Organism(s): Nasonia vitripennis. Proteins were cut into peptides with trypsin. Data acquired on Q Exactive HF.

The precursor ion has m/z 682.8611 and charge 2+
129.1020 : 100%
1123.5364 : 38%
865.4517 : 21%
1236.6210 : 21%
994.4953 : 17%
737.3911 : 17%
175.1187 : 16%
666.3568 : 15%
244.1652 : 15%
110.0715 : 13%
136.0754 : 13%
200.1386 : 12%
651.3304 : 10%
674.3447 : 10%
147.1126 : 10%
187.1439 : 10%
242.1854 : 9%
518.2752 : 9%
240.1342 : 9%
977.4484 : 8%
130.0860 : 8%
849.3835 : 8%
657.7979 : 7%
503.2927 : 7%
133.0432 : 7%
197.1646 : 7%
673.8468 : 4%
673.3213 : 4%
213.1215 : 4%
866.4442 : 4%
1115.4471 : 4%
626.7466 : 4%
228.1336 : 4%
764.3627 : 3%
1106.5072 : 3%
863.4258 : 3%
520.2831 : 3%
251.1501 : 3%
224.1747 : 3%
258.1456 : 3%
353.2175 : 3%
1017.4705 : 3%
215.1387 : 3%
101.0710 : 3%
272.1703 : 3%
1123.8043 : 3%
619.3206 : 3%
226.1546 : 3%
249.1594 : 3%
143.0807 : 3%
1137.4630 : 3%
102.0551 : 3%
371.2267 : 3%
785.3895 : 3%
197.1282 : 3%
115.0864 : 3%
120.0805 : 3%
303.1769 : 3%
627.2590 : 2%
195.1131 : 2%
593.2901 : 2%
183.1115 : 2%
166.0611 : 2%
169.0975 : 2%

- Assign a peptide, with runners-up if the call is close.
  KLEEQAYSLQR - confident, 99%

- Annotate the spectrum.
  101.0710 [Q immonium]; 102.0551 [E immonium]; 136.0754 [Y immonium]; 175.1187 [y1]; 224.1747 [b2-H2O]; 242.1854 [b2]; 303.1769 [y2]; 353.2175 [b3-H2O]; 371.2267 [b3]; 503.2927 [y4]; 666.3568 [y5]; 674.3447 [prec-NH3^2+]; 737.3911 [y6]; 865.4517 [y7]; 994.4953 [y8]; 1106.5072 [y9-NH3]; 1123.5364 [y9]; 1236.6210 [y10]

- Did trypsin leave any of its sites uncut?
  1 (after K1).

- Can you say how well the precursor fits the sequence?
  The theoretical m/z is 682.8621, which gives an error of -1.4 ppm.